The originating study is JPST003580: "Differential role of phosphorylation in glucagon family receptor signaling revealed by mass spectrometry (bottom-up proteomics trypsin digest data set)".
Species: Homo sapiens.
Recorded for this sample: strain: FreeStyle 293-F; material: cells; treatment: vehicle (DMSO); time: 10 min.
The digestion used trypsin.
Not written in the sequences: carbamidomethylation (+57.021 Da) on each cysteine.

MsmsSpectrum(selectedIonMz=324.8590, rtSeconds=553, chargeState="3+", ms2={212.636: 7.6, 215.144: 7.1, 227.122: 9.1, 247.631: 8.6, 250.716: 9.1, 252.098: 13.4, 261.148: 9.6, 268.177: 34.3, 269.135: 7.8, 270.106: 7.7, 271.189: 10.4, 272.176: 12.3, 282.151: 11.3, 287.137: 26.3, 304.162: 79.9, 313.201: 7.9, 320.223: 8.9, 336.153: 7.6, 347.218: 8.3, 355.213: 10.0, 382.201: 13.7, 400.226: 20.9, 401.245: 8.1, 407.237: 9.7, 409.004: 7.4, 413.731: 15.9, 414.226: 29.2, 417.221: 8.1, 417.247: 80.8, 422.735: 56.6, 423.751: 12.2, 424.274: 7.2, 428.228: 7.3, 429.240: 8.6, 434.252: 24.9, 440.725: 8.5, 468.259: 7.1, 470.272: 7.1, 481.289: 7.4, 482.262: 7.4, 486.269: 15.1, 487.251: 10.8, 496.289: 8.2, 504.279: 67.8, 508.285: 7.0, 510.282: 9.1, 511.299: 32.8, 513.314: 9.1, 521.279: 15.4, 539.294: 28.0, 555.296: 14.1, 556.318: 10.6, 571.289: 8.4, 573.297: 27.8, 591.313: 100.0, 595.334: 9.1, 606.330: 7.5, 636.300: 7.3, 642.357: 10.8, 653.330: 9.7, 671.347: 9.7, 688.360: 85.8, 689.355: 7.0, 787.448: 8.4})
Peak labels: 304.162 is y2+, 417.247 is y3+, 504.279 is y4+, 591.313 is y5+, 688.360 is y6+, 422.735 is y7++, 556.318 is b5+, 287.137 is y2-NH3+, 400.226 is y3-NH3+, 486.269 is y4-H2O+, 487.251 is y4-NH3+, 573.297 is y5-H2O+, 671.347 is y6-NH3+, 413.731 is y7-H2O++, 414.226 is y7-NH3++, 268.177 is b2-NH3+, 539.294 is b5-NH3+, 428.228 is int. RPSS
Proposed peptides: {"KRPSSLER": 0.99}
Mods: none; From protein: Filaggrin (FLG, P20930); Location: 123-130; Protein's organism: Homo sapiens